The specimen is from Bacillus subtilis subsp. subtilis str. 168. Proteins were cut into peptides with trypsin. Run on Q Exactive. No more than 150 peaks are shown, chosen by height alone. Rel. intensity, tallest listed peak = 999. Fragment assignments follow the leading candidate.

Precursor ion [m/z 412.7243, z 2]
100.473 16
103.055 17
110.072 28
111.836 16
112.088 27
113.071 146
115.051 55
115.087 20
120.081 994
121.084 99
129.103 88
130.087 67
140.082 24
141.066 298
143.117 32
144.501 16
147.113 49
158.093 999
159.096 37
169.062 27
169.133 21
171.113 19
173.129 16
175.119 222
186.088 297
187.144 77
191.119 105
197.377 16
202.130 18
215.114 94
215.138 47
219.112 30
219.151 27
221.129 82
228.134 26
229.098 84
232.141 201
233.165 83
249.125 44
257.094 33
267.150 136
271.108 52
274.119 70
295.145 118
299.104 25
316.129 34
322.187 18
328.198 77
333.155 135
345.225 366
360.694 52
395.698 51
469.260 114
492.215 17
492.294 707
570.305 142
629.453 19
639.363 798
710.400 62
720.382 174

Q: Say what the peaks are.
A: imm. R-NH3 = 112.088 | imm. F = 120.081 | imm. F M+1 = 121.084 | IG-CO internal = 143.117 | a2+ = 158.093 | a2+ M+1 = 159.096 | b2-NH3+ = 169.062 | IG internal = 171.113 | y1+ = 175.119 | b2+ = 186.088 | AF-CO internal = 191.119 | y2-NH3+ = 215.114 | AF internal = 219.112 | y2+ = 232.141 | FF-CO internal = 267.150 | FF internal = 295.145 | b3-NH3+ = 316.129 | y3-NH3+ = 328.198 | b3+ = 333.155 | y3+ = 345.225 | y4+ = 492.294 | y5+ = 639.363 | y6+ = 710.400

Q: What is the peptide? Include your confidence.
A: NAFFIGR
How sure: 0.99

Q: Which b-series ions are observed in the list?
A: b2 and b3.

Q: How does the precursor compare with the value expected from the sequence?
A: Referenced to the computed m/z of 412.7243, the error is 0.0 ppm.

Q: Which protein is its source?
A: Glutamine--fructose-6-phosphate aminotransferase [isomerizing] (glmS, P0CI73), residues 462 to 468.

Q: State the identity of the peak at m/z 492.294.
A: The peak at m/z 492.294 is assigned to y4+, which represents the last 4 residues (FIGR), charge 1+.